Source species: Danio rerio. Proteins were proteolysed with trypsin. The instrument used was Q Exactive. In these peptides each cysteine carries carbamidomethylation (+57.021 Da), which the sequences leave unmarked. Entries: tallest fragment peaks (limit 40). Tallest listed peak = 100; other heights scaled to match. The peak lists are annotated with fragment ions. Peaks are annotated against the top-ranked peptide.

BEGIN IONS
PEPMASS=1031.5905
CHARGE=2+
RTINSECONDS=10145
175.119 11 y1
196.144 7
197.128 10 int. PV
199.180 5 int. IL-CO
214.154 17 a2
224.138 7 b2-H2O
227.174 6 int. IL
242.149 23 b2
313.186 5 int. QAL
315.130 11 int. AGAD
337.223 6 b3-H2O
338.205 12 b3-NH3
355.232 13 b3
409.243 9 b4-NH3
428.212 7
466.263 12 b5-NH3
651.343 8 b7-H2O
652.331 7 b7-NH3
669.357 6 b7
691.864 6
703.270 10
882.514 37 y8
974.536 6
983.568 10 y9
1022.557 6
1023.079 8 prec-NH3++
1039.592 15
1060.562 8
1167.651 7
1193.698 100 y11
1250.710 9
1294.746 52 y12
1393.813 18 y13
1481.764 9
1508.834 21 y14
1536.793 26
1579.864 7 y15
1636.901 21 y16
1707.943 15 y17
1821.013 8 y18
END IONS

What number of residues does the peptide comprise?
20 residues.

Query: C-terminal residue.
Residue: arginine (R).

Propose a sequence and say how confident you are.
QILAGADVTPLTPVAQQALR
Confidence: 0.99
Runners-up: none found

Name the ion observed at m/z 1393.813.
The ion y13 gives the peak at m/z 1393.813; it corresponds to the last 13 residues (VTPLTPVAQQALR), charge 1+.